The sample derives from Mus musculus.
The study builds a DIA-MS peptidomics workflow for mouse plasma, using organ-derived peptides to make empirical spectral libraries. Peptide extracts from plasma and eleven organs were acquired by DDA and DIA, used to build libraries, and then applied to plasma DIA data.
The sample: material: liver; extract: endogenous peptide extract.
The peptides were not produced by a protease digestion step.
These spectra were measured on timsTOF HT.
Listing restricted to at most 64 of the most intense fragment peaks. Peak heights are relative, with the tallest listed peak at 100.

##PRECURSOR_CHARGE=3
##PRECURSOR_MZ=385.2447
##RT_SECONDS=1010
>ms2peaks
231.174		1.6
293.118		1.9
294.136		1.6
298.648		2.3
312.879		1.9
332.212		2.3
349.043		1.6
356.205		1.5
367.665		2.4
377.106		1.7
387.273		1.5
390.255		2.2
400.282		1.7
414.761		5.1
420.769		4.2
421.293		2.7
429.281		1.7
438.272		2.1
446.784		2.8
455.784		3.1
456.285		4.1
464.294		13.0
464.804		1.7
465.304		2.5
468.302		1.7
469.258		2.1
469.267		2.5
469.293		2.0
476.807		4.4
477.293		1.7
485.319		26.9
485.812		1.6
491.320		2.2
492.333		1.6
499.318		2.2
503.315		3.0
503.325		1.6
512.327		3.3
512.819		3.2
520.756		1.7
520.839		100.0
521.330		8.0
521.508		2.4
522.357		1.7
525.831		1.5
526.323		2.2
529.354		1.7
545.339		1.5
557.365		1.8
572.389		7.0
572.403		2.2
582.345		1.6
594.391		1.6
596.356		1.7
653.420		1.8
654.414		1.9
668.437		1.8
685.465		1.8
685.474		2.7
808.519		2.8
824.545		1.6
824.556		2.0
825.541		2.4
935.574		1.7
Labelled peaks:
  231.174 y2
  387.273 y3
  572.389 y5
  685.474 y6
  421.293 y7++
  485.319 y8++
  520.839 y9++
  469.258 b4
  582.345 b5
  668.437 y6-NH3
  824.545 y7-NH3
  476.807 y8-NH3++
  512.327 y9-NH3++
  356.205 int. AQR
  469.293 int. AQRL
Rank 1: [Acetyl]-AAQRLGKRVL [confident, 99%]
PTMs: acetylation on the N-terminus; Chemical formula: C50H92N18O13; Precursor mass error: +2.7 ppm; Bond coverage: 7 of 9; From protein: Protein phosphatase 1 regulatory subunit 14A (Ppp1r14a, Q91VC7); Order not fixed by the main ion series: G6-K7, V9-L10